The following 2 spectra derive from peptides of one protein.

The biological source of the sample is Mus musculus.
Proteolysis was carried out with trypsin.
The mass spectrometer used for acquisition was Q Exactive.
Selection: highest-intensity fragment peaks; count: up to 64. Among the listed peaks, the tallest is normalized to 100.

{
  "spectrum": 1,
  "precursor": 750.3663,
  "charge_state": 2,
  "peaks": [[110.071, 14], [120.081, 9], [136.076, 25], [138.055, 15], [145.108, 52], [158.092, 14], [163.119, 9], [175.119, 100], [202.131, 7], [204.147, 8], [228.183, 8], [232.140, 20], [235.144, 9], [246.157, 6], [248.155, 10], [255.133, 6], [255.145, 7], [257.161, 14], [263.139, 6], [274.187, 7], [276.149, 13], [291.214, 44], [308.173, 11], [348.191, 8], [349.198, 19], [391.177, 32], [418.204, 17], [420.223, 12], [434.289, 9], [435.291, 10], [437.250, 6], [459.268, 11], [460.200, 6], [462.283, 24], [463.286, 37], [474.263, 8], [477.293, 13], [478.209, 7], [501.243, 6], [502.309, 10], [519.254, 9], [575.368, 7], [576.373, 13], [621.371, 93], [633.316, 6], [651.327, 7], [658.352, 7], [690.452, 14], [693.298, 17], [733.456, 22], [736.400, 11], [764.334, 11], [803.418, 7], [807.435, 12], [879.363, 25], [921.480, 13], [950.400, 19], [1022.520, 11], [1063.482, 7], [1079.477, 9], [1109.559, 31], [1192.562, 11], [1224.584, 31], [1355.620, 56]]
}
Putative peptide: [iTRAQ4plex]-MDSTNADALYVR 99%
Explained peaks: {"immonium Y": 136.076, "intact tag": 145.108, "y1-NH3+": 158.092, "y1+": 175.119, "internal YV-CO": 235.144, "a1+": 248.155, "y2-NH3+": 257.161, "internal YV": 263.139, "y2+": 274.187, "b1+": 276.149, "internal ALY": 348.191, "b2+": 391.177, "y3-NH3+": 420.223, "y3+": 437.250, "b3-H2O+": 460.200, "b3+": 478.209, "y5+": 621.371, "b5+": 693.298, "y6+": 736.400, "b6+": 764.334, "y7+": 807.435, "b7+": 879.363, "y8+": 921.480, "b8+": 950.400, "y9+": 1022.520, "b9+": 1063.482, "y10+": 1109.559, "y11+": 1224.584}

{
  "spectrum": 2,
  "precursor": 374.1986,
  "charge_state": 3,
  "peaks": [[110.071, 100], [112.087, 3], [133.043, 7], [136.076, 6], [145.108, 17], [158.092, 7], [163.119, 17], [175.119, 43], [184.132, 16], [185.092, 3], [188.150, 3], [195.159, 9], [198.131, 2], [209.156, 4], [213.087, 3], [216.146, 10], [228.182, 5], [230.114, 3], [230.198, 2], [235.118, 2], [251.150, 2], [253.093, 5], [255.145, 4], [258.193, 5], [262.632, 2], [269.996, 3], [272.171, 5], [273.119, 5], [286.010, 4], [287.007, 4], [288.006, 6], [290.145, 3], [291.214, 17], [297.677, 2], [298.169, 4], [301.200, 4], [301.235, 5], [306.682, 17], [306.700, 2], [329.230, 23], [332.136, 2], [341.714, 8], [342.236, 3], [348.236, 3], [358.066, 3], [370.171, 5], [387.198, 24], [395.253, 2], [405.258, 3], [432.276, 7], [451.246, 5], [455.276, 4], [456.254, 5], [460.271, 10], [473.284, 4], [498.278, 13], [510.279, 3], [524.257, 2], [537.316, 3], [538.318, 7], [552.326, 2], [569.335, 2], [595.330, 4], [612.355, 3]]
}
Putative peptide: [iTRAQ4plex]-ALMHHPDR 99%
Explained peaks: {"immonium H": 110.071, "immonium R-NH3": 112.087, "intact tag": 145.108, "y1-NH3+": 158.092, "y1+": 175.119, "internal PD-CO": 185.092, "a1+": 188.150, "internal PD": 213.087, "b1+": 216.146, "internal HP": 235.118, "y4++": 262.632, "y2-NH3+": 273.119, "y2+": 290.145, "a2+": 301.235, "b2+": 329.230, "y3-NH3+": 370.171, "y3+": 387.198, "a3+": 432.276, "b3+": 460.271, "y4+": 524.257}

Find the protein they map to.
DnaJ homolog subfamily C member 7 (Dnajc7, Q9QYI3).

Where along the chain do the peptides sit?
MDSTNADALYVR (205-216), ALMHHPDR (405-412).

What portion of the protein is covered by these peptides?
20 of the 494 residues, or 4%.